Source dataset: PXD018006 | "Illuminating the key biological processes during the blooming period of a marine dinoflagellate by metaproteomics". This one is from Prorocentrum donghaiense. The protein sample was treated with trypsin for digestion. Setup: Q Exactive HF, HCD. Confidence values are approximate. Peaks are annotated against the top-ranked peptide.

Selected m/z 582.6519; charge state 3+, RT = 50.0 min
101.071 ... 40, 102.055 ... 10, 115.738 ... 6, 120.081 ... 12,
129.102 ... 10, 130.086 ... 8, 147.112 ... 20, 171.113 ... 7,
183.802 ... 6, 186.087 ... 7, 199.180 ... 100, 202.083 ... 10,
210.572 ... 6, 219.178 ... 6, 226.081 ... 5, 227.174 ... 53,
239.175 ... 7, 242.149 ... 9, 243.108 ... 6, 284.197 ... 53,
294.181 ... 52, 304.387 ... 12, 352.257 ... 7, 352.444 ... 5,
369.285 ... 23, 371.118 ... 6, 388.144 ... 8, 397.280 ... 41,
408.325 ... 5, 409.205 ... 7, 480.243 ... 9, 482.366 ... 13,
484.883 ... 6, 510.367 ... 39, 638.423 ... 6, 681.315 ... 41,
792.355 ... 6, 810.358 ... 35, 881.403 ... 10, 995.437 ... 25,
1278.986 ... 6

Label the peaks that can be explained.
y1 +K at 147.11 | y2 +F at 294.18 | y3 +D at 409.21 | y4 +A at 480.24 | y6 +SN at 681.32 | y7 +E at 810.36 | y8 +A at 881.40 | y9 +N at 995.44 | b2 +IL at 227.17 | b4 +LG at 397.28 | b5 +L at 510.37 | y1-H2O at 129.10 | y1-NH3 at 130.09 | y7-H2O at 792.36 | a2 at 199.18 | a4 at 369.29 | a5 at 482.37 | internal LG at 171.11 | internal NA at 186.09 | internal SN at 202.08 | internal LQ at 242.15 | internal QN at 243.11 | internal LLG at 284.20 | internal SNAD at 388.14 | Imm-Q at 101.07 | Imm-E at 102.06 | Imm-F at 120.08

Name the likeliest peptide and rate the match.
ILLGLLQNAESNADFK [confident]

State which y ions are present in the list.
y1, y2, y3, y4, y6, y7, y8 and y9.

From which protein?
60S ribosomal protein L17 (PCOR1329_LOCUS51397, A0ABN9UT22, Prorocentrum cordatum), residues 112 to 127 (not unique: other genes encoding it, 4).

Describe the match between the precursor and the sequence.
Computed m/z 582.6526, giving -1.2 ppm error.

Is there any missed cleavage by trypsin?
Zero missed sites.